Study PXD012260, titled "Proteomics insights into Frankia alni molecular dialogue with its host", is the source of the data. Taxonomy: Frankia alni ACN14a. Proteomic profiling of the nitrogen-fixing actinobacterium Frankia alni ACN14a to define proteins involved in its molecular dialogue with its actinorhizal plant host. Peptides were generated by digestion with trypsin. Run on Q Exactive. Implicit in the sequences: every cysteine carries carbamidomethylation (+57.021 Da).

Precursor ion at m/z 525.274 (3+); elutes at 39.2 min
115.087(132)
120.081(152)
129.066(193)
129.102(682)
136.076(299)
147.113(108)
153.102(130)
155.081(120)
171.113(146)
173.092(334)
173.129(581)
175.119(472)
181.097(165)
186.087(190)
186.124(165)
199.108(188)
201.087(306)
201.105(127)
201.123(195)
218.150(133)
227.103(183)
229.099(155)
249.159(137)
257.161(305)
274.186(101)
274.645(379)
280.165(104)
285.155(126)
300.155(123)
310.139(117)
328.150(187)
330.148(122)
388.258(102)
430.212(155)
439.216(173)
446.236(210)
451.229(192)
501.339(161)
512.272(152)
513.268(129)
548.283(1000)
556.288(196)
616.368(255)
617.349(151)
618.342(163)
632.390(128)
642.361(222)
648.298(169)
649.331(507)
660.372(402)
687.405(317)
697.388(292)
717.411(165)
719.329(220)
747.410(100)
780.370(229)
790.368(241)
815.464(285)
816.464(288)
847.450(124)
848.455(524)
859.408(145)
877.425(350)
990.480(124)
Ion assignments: 175.119 = y1 +R, 451.229 = y3 +FE, 548.283 = y4 +P, 274.645 = y4++, 649.331 = y5 +T, 780.370 = y6 +M, 877.425 = y7 +P, 439.216 = y7++, 186.124 = b2 +GK, 513.268 = b5 +PET, 697.388 = b7 +LA, 859.408 = y7-H2O, 430.212 = y7-H2O++, 310.139 = internal PET-H2O, 328.150 = internal PET, 330.148 = internal PMT, 512.272 = internal PETLA, 120.081 = imm F
Interpretation: GKPETLAPMTPFER
P(correct): 99%
Calculated monoisotopic mass: 1572.7970 Da; Intensity explained: 33%; Cleavages seen: 8 of 13; Protein: R3H domain-containing protein (FRAAL6880, Q0RAN8); Protein's organism: Frankia alni; Observed mass: 1572.800 Da
Likely also present: KPIYASVGAADLAVAK, 3+, precursor 525.31. Ions: 147.113 = y1, 218.150 = y2, 388.258 = y4, 501.339 = y5, 616.368 = y6, 660.372 = b6, 687.405 = y7, 815.464 = y9, 816.464 = b8